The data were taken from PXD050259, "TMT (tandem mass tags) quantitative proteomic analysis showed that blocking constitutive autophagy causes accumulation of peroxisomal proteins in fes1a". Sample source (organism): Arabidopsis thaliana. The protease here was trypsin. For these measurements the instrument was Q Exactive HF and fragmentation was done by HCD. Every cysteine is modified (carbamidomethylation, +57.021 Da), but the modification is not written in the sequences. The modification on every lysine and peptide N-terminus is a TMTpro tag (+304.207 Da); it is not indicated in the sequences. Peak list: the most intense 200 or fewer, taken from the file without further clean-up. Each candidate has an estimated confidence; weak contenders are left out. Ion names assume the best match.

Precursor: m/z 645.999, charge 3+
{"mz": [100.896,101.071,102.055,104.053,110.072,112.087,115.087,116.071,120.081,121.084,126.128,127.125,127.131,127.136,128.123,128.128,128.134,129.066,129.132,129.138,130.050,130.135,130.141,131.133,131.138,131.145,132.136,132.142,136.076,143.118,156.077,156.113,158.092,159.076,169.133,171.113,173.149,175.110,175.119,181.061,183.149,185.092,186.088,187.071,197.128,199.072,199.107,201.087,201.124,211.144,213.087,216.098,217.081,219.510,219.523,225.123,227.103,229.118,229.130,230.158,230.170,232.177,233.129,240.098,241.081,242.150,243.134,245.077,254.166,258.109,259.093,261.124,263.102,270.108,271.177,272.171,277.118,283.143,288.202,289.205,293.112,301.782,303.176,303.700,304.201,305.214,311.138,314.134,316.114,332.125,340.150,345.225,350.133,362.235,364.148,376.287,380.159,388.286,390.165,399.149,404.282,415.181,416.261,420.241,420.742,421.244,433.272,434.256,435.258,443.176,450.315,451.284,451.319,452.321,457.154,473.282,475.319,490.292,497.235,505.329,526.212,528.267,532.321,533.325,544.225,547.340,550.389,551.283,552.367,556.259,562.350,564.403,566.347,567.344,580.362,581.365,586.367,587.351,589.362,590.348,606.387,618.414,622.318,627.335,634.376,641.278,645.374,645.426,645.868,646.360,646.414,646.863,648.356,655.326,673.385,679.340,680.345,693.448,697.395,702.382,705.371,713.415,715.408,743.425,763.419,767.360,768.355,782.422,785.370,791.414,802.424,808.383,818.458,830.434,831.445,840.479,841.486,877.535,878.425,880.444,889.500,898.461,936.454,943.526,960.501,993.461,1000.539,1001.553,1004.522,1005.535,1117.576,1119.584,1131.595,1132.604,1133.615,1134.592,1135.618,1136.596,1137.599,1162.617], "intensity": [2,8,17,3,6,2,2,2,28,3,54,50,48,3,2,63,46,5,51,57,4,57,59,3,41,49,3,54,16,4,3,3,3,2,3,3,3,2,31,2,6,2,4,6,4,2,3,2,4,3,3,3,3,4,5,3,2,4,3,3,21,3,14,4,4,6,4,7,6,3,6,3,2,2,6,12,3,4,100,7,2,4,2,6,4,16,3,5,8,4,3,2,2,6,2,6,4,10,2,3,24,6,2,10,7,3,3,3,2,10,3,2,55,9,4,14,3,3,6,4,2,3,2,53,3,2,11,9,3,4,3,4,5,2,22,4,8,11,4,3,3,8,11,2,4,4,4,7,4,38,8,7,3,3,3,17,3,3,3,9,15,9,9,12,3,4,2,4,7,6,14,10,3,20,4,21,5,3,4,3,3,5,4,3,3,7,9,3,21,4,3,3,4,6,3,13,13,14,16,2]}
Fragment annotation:
- 101.071: imm(Q)
- 102.055: imm(E)
- 104.053: imm(M)
- 112.087: imm(R-NH3)
- 126.128: reporter ion
- 127.125: reporter ion
- 127.131: reporter ion
- 127.136: reporter ion
- 128.123: reporter ion
- 128.128: reporter ion
- 128.134: reporter ion
- 129.132: reporter ion
- 129.138: reporter ion
- 130.135: reporter ion
- 130.141: reporter ion
- 131.133: reporter ion
- 131.138: reporter ion
- 131.145: reporter ion
- 132.136: reporter ion
- 132.142: reporter ion
- 158.092: y1-NH3
- 175.119: y1
- 229.130: y2-NH3
- 305.214: whole tag
- 345.225: y3
- 416.261: y4
- 420.241: b1
- 421.244: b1 isotope
- 473.282: y5
- 551.283: b2
- 586.367: y6
- 622.318: b3
- 679.340: b4
- 680.345: b4 isotope
- 697.395: y7-H2O
- 715.408: y7
- 808.383: b5
- 830.434: y8
- 831.445: y8 isotope
- 943.526: y9
- 993.461: b7
- 1000.539: y10
Match: DMAGEQGIDELGAVAR (very high)
Modifications: only the fixed ones
Molecular formula: C74[13C]7H135N21[15N]2O29S
Matched intensity: 44%
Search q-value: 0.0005
Order not fixed by the main ion series: V14-A15
Further peaks fit a co-eluting peptide: GLDDIADIR (2+, m/z 646.36): y2 288.202, b2 475.319, y5 587.351, b3 590.348, y6 702.382, b4 705.371, b5 818.458, b6 889.500, b7 1004.522